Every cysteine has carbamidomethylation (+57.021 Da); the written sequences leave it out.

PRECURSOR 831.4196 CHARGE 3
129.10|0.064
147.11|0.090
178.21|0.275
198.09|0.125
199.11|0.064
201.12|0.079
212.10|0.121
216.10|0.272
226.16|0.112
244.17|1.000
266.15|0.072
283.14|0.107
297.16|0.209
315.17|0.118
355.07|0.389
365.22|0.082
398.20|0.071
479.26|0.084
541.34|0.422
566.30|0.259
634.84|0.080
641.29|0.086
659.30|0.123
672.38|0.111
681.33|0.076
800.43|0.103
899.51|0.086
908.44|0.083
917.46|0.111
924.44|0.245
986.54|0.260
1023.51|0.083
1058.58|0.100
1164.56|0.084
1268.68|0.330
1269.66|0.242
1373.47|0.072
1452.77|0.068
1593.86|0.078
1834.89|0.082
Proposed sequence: NTVTQDPPAVNSPNASVQMPTVPK
Confidence in the match: secure
Modifications: none
Molecular formula: C106H174N30O37S
Calculated monoisotopic mass: 2491.2377 Da
Mass error: -0.3 ppm
Share of listed intensity explained: 76%
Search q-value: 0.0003
Precursor neutral mass: 2491.237 Da
Stretches of unproven order: N1-T2, T4-D6, P7-A9, N11-S12, P13-A15, P20-V22
Ions assigned:
129.10,y1-H2O
147.11,y1
198.09,b2-H2O
199.11,internal PT
201.12,internal TV
212.10,internal PN
216.10,b2
226.16,y2-H2O
244.17,y2
266.15,internal PPA
283.14,internal PNA
297.16,b3-H2O
315.17,b3
365.22,internal PPAV
398.20,b4-H2O
479.26,internal PPAVN
541.34,y5
566.30,internal PPAVNS
634.84,y12++
641.29,b6-H2O
659.30,b6
672.38,y6
800.43,y7
899.51,y8
917.46,y18++
924.44,b9
986.54,y9
1023.51,b10
1268.68,y12

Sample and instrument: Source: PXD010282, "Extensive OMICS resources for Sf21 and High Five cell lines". Species listed for the study: Spodoptera frugiperda and Trichoplusia ni. The proteins had been digested by trypsin. These are deconvoluted peaks, so an ion of higher charge, the precursor included, can appear at its 1+ m/z.